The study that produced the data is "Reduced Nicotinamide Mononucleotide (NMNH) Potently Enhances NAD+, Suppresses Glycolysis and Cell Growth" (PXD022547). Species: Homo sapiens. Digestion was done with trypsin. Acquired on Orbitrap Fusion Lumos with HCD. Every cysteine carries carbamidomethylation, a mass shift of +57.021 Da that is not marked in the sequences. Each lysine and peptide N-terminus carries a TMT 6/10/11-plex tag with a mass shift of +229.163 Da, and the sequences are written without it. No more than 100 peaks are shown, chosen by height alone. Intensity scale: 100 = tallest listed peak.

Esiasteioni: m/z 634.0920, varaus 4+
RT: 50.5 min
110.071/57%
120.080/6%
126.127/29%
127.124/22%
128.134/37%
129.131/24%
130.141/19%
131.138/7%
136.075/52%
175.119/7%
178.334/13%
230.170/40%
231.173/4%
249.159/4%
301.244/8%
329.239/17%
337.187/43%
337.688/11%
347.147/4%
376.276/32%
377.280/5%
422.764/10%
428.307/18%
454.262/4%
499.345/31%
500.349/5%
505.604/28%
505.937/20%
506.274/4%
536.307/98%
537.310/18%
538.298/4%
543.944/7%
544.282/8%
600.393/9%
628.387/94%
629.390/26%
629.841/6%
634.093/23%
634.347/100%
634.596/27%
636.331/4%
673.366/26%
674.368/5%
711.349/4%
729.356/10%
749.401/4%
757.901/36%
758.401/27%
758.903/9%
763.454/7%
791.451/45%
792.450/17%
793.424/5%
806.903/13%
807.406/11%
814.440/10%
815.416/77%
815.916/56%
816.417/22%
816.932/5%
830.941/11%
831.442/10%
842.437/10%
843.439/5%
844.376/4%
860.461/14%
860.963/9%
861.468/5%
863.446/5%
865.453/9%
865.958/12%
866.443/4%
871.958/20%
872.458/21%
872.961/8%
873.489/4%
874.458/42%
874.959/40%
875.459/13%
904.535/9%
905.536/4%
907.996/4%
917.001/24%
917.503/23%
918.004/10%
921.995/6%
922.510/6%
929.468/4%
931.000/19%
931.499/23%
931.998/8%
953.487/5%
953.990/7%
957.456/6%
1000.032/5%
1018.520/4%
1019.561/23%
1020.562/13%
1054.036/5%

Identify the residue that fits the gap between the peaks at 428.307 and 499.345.
It works out to 71.038, which fits alanine (A) (residue mass 71.037).

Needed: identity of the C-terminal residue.
The residue is lysine (K).

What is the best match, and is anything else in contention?
1. VVAEYLN(+0.98)GAVREESIHCK, 0.99

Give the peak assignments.
* 110.071 = imm. H
* 126.127 = reporter ion
* 127.124 = reporter ion
* 128.134 = reporter ion
* 129.131 = reporter ion
* 130.141 = reporter ion
* 131.138 = reporter ion
* 136.075 = imm. Y
* 230.170 = whole tag
* 231.173 = whole tag isotope
* 301.244 = a1
* 329.239 = b1
* 337.187 = y3^2+
* 337.688 = y3^2+ isotope
* 376.276 = y1
* 377.280 = y1 isotope
* 428.307 = b2
* 499.345 = b3
* 500.349 = b3 isotope
* 505.604 = y11^3+
* 505.937 = y11^3+ isotope
* 506.274 = y11^3+ 2nd isotope
* 536.307 = y2
* 537.310 = y2 isotope
* 543.944 = y12^3+
* 544.282 = y12^3+ isotope
* 600.393 = a4
* 628.387 = b4
* 629.390 = b4 isotope
* 629.841 = precursor-NH3^4+
* 634.093 = precursor^4+
* 673.366 = y3
* 674.368 = y3 isotope
* 757.901 = y11^2+
* 758.401 = y11^2+ isotope
* 758.903 = y11^2+ 2nd isotope
* 763.454 = a5
* 791.451 = b5
* 792.450 = b5 isotope
* 806.903 = y12-NH3^2+
* 807.406 = y12-NH3^2+ isotope
* 815.416 = y12^2+
* 815.916 = y12^2+ isotope
* 816.417 = y12^2+ 2nd isotope
* 830.941 = b13^2+
* 831.442 = b13^2+ isotope
* 863.446 = y13-NH3^2+
* 865.453 = b14-H2O^2+
* 865.958 = b14-H2O^2+ isotope
* 871.958 = y13^2+
* 872.458 = y13^2+ isotope
* 872.961 = y13^2+ 2nd isotope
* 873.489 = y5
* 874.458 = b14^2+
* 874.959 = b14^2+ isotope
* 875.459 = b14^2+ 2nd isotope
* 904.535 = b6
* 905.536 = b6 isotope
* 921.995 = b15-H2O^2+
* 931.000 = b15^2+
* 931.499 = b15^2+ isotope
* 931.998 = b15^2+ 2nd isotope
* 953.487 = y14^2+
* 953.990 = y14^2+ isotope
* 1019.561 = b7
* 1020.562 = b7 isotope

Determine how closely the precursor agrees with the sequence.
-0.9 ppm, based on a calculated m/z of 634.0926.

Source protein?
Large ribosomal subunit protein mL43 (MRPL43, Q8N983), residues 75 to 92.

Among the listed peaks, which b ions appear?
b1, b2, b3, b4, b5, b6, b7, b13, b14 and b15.